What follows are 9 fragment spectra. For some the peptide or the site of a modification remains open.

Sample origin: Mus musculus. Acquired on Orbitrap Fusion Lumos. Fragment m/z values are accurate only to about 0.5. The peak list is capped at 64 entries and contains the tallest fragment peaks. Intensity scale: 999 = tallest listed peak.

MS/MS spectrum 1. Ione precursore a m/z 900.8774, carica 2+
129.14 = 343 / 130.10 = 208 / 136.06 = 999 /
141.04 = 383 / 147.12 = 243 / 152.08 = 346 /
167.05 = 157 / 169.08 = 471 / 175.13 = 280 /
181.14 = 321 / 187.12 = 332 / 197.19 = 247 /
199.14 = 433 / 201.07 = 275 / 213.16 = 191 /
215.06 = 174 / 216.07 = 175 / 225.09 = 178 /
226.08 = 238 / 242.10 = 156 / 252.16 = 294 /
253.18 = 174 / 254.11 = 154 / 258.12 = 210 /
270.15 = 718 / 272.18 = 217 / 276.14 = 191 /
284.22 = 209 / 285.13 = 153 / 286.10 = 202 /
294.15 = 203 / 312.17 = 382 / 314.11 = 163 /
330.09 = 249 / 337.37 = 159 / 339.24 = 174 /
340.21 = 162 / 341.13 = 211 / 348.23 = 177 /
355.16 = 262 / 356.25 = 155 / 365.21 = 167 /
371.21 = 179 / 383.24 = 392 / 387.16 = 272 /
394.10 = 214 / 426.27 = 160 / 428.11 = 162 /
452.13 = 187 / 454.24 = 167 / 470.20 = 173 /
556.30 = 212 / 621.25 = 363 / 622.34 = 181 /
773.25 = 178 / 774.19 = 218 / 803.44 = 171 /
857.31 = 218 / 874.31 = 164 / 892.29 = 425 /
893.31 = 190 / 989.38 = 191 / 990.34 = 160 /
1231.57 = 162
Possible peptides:
  APTLAELDS[Phospho]SDSEEEK - low, 45%
  APTLAELDSS[Phospho]DSEEEK - low, 45%
Positional isomers that this scan does not fully resolve.
Precursor neutral mass: 1799.740 Da
Fragment annotation, assuming the first: {"270.15": "b3+", "169.08": "b2+", "383.24": "b4+", "141.04": "a2+", "621.25": "y5+", "129.14": "y1-H2O+", "252.16": "b3-H2O+", "387.16": "y3-H2O+", "355.16": "a4+", "147.12": "y1+", "258.12": "y2-H2O+", "276.14": "y2+", "622.34": "y5+ iso1", "454.24": "b5+", "365.21": "b4-H2O+", "990.34": "y8+", "426.27": "a5+", "242.10": "a3+"}

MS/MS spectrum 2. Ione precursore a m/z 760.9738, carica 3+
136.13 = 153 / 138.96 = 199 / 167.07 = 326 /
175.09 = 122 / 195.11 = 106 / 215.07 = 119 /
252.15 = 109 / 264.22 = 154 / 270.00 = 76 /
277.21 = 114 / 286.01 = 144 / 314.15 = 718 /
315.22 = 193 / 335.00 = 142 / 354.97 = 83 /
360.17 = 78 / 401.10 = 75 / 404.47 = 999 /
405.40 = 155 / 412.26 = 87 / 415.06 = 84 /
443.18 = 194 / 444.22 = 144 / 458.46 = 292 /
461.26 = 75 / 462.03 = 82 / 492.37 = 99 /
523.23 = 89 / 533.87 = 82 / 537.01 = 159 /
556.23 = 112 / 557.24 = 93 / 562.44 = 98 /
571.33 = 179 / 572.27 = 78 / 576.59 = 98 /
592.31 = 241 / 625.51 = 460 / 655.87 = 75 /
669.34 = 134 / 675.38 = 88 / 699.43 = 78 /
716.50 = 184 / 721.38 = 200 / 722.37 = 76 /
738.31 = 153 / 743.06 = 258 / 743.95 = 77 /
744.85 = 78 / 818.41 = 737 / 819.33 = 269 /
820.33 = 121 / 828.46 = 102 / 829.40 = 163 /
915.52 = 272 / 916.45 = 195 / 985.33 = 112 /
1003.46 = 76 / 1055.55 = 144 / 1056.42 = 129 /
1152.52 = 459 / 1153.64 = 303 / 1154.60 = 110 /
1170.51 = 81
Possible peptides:
  S[Phospho]PFEIIS[Phospho]PPAS[Phospho]PPEMTGQR - very high, 99%
Precursor mass error: +0.9 ppm
Precursor neutral mass: 2279.900 Da
Fragment annotation: {"818.41": "y7+", "314.15": "b3-H3PO4+", "625.51": "y12-H3PO4++ or y11++", "167.07": "b2-H3PO4+", "458.46": "y8++", "915.52": "y8+", "819.33": "y7+ iso1", "592.31": "y5+", "721.38": "y6+", "916.45": "y8+ iso1", "443.18": "b4-H3PO4+ or y4-H2O+", "1055.55": "y10-H3PO4+", "669.34": "b6-H3PO4+", "175.09": "y1+", "523.23": "b4-H2O+", "412.26": "b3+", "360.17": "y3+", "1003.46": "a8+", "722.37": "y6+ iso1", "461.26": "y4+"}

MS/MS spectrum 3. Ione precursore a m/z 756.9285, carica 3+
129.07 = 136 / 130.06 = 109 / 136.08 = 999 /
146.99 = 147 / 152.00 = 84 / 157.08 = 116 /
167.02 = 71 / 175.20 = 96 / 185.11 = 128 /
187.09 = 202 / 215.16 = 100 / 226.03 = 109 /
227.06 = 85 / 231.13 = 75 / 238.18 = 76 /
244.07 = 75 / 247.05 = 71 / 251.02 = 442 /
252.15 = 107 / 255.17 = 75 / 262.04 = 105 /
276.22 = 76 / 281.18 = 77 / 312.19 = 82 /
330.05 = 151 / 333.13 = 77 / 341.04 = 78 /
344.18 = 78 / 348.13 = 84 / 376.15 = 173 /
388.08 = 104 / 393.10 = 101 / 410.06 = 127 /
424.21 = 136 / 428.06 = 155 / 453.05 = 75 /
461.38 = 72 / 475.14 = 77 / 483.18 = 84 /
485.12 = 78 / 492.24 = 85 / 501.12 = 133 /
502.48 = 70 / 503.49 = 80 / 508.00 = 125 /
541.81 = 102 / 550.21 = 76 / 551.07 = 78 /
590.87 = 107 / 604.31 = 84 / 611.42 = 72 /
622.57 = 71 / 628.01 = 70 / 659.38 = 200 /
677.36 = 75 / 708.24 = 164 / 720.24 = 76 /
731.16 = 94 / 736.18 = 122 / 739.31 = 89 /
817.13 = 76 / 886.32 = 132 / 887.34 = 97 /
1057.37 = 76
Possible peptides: unidentified
Precursor neutral mass: 2267.764 Da

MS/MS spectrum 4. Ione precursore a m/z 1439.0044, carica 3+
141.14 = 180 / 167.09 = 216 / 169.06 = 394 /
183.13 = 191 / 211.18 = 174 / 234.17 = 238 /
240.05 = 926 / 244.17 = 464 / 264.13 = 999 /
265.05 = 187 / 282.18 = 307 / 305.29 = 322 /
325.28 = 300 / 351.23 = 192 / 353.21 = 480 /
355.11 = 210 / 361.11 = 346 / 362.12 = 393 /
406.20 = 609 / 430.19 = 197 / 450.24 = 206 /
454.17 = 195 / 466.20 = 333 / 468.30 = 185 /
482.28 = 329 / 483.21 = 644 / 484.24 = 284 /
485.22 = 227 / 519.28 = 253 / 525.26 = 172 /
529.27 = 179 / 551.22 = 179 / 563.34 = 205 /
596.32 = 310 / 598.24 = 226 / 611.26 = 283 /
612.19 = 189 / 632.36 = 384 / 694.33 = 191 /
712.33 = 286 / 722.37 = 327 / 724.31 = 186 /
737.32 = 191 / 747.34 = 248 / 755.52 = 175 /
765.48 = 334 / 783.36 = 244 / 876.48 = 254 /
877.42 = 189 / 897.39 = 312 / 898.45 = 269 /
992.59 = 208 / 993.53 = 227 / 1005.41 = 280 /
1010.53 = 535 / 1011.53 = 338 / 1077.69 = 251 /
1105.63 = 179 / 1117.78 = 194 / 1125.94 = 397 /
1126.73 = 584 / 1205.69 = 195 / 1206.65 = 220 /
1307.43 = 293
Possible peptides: no confident match
Precursor neutral mass: 4313.991 Da

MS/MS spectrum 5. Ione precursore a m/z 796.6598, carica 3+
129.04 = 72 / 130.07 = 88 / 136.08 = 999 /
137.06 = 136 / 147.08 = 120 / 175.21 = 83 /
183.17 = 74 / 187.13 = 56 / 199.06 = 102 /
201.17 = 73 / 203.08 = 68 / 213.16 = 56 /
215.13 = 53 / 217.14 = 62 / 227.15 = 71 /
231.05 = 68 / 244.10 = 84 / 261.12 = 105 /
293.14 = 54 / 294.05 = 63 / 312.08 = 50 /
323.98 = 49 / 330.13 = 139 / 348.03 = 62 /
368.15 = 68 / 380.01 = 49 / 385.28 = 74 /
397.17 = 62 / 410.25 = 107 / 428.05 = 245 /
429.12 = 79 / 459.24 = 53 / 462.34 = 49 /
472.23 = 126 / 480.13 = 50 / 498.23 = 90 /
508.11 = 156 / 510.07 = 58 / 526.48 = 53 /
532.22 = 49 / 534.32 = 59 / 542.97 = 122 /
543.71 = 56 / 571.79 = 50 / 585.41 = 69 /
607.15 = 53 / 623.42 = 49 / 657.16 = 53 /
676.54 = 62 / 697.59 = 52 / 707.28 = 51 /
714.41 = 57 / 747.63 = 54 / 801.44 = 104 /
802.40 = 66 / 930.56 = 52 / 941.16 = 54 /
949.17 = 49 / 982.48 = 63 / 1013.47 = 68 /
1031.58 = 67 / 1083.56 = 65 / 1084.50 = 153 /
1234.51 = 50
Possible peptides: not identified
Precursor neutral mass: 2386.958 Da

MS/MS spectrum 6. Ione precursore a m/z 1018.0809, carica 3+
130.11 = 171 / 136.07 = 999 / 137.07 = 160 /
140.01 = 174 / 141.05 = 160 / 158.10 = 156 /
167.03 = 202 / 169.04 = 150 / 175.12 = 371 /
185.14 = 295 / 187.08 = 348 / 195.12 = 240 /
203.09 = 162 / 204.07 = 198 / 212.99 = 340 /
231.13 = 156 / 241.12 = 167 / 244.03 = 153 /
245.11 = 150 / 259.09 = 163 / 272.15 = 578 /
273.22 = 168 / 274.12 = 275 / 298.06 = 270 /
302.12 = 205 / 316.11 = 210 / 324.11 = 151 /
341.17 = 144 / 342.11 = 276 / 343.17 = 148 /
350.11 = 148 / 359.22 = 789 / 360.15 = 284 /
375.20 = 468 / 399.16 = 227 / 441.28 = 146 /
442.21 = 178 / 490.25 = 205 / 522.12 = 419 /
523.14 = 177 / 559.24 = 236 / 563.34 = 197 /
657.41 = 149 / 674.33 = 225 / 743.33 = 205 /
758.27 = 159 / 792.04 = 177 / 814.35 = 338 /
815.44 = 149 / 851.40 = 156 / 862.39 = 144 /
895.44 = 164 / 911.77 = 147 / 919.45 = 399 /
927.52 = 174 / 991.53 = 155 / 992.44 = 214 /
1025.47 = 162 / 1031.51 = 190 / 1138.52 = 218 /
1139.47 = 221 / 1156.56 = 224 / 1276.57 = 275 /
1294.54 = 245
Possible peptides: no reliable match
Precursor neutral mass: 3051.221 Da

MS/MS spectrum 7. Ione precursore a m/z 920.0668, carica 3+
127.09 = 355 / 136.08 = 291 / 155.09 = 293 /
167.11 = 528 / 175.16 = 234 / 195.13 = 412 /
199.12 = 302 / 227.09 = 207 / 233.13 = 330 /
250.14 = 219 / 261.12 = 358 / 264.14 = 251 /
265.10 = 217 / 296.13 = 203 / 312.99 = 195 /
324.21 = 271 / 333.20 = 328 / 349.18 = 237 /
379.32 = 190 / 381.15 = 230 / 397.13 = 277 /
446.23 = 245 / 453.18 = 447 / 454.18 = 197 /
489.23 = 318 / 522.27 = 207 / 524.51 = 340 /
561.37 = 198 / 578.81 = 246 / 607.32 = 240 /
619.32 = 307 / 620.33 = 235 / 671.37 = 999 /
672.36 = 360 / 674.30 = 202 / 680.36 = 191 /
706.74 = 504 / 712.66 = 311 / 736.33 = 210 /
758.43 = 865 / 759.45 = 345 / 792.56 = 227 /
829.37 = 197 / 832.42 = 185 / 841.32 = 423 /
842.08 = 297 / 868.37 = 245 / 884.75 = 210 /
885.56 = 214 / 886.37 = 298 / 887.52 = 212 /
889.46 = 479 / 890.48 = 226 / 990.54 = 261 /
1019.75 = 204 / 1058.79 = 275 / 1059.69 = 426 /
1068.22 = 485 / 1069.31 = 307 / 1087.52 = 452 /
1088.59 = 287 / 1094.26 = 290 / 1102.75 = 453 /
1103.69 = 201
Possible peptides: no confident match
Precursor neutral mass: 2757.179 Da

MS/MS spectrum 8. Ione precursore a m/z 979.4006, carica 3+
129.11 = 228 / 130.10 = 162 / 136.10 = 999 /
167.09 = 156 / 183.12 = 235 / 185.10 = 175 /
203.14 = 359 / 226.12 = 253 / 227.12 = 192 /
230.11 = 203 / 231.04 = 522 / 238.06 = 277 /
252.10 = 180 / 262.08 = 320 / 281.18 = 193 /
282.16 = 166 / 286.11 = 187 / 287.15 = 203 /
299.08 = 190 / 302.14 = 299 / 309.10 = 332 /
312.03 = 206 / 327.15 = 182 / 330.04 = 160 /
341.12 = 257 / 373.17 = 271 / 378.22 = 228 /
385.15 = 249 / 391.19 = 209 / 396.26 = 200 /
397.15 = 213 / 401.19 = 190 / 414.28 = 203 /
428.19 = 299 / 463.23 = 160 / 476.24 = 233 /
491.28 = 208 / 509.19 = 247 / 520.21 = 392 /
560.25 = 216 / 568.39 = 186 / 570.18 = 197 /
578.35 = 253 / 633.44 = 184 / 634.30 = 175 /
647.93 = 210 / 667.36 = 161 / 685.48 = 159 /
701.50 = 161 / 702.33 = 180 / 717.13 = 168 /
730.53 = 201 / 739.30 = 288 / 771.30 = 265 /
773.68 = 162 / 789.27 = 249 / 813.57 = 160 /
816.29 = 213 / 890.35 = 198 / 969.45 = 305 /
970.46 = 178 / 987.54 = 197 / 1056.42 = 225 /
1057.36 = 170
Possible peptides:
  TEATQGLDYVPS[Phospho]AGTIS[Phospho]PTSS[Phospho]LEEDK - very low, 30%
  TEATQGLDYVPSAGT[Phospho]IS[Phospho]PTSS[Phospho]LEEDK - very low, 20%
  TEATQGLDYVPS[Phospho]AGTIS[Phospho]PTS[Phospho]SLEEDK - very low, 15%
  TEATQGLDYVPSAGT[Phospho]IS[Phospho]PTS[Phospho]SLEEDK - very low, 10%
  none of these - very low, 25%
Positional isomers that this scan does not fully resolve.
Precursor neutral mass: 2935.180 Da
Fragment annotation, assuming the first: {"136.10": "immonium Y", "231.04": "b2+", "520.21": "y4+", "203.14": "a2+", "262.08": "y2+", "302.14": "b3+", "373.17": "y3-H2O+", "385.15": "b4-H2O+", "129.11": "y1-H2O+", "816.29": "b8+", "391.19": "y3+", "890.35": "y8-H3PO4+", "987.54": "y9-H3PO4+", "570.18": "b6-H2O+", "633.44": "y5+", "702.33": "y6-H3PO4+", "701.50": "b7+"}

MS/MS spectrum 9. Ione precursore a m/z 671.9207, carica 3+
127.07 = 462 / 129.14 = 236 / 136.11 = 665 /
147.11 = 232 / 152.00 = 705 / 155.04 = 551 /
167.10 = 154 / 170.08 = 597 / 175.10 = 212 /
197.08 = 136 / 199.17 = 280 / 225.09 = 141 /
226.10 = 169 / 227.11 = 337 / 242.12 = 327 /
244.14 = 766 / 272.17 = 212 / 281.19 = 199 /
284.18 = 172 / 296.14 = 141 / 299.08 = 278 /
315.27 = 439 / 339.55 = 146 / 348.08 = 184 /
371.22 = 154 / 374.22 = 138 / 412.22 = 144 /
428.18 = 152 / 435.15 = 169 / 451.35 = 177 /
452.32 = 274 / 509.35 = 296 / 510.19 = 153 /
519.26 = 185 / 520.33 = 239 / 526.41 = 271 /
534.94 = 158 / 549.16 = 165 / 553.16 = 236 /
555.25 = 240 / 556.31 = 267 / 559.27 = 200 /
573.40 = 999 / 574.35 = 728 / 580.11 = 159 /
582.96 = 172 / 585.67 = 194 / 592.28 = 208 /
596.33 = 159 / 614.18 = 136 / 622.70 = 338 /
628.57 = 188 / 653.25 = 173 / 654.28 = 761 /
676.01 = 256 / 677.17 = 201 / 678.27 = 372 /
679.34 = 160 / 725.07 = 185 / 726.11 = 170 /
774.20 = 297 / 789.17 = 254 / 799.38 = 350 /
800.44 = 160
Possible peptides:
  GPSPEGSSS[Phospho]SESS[Phospho]PEHAPK - very low, 20%
  GPSPEGSSSS[Phospho]ESS[Phospho]PEHAPK - very low, 20%
  GPSPEGSS[Phospho]SSESS[Phospho]PEHAPK - very low, 15%
  GPSPEGSSSSES[Phospho]S[Phospho]PEHAPK - very low, 15%
  none of these - very low, 30%
Positional isomers that this scan does not fully resolve.
Precursor neutral mass: 2012.740 Da
Fragment annotation, assuming the first: {"244.14": "y2+", "155.04": "b2+", "127.07": "a2+", "315.27": "y3+", "678.27": "y6+", "227.11": "y2-NH3+ or y4++", "242.12": "b3+", "452.32": "y4+", "129.14": "y1-H2O+", "147.11": "y1+", "226.10": "y2-H2O+", "679.34": "y6+ iso1", "428.18": "b10-H3PO4++"}